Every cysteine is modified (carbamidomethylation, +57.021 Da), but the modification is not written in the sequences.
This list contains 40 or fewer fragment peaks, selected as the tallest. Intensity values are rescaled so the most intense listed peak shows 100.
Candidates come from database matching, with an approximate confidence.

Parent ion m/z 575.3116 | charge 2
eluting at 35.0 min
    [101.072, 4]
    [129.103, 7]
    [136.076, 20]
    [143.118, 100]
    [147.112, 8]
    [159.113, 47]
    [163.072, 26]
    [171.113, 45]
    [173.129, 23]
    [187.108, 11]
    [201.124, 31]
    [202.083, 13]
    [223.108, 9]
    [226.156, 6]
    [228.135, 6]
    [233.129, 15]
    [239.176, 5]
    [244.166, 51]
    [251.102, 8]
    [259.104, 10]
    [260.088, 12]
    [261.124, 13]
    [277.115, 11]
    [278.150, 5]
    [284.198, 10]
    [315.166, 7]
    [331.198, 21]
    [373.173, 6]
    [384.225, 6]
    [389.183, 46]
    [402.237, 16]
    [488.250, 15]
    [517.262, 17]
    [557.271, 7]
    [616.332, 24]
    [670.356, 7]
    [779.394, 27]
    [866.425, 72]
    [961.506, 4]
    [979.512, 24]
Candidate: GIISYVDASPK [near certain, 99%]
Calculated mass: 1148.6077 Da | Error: +0.8 ppm | Bond coverage: 9 of 10 | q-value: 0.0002 | Observed mass: 1148.609 Da | Residues the ladder does not order: G1-I2
Explained peaks: 129.103 is y1-H2O; 136.076 is Y immonium; 143.118 is a2; 147.112 is y1; 171.113 is b2; 173.129 is internal IS-CO; 201.124 is internal IS; 223.108 is internal SY-CO; 226.156 is y2-H2O; 244.166 is y2; 251.102 is internal SY; 284.198 is b3; 331.198 is y3; 373.173 is internal VDAS; 384.225 is y4-H2O; 402.237 is y4; 517.262 is y5; 616.332 is y6; 779.394 is y7; 866.425 is y8; 961.506 is y9-H2O; 979.512 is y9

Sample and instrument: The digesting enzyme was trypsin. Which instrument and fragmentation? Q Exactive HF and HCD.